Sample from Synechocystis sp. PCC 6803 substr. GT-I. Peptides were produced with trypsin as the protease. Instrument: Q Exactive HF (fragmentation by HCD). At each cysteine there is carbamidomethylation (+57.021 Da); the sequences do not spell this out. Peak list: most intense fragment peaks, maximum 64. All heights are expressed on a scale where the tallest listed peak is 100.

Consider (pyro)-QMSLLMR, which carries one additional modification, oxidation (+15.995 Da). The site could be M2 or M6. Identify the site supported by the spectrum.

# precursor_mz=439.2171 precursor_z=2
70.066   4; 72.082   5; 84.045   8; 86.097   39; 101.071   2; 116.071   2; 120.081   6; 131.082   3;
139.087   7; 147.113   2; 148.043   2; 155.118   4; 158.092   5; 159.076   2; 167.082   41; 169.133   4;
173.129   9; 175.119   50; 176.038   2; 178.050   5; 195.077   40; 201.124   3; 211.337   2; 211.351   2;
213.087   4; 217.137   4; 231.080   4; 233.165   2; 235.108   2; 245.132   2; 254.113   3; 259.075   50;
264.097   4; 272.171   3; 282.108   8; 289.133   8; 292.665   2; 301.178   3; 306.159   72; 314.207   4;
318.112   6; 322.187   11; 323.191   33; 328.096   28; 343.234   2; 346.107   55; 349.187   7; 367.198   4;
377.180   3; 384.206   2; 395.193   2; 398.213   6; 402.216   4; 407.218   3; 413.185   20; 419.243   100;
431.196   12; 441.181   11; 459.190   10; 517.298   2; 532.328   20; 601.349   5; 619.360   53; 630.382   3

site: M2 | peptide: (pyro)-QM(ox)SLLMR. Checked against y2 at 306.159, b3 at 346.107 and y3 at 419.243: M2 fits, no fit for M6.

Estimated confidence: 99%
Ions assigned: 419.243 y3; 306.159 y2; 346.107 b3; 619.360 y5; 175.119 y1; 259.075 b2; 195.077 b2-CH4SO; 86.097 imm(L/I); 328.096 b3-H2O; 532.328 y4; 431.196 a4; 441.181 b4-H2O; 459.190 b4; 173.129 internal SL-CO; 282.108 b3-CH4SO; 289.133 y2-NH3; 84.045 a1; 318.112 a3; 158.092 y1-NH3; 601.349 y5-H2O; 402.216 y3-NH3; 217.137 internal LM-CO; 314.207 internal SLL; 231.080 a2; 201.124 internal SL; 407.218 p-CH4SO(2+); 301.178 y5-H2O(2+); 245.132 internal LM; 101.071 imm(Q); 395.193 b4-CH4SO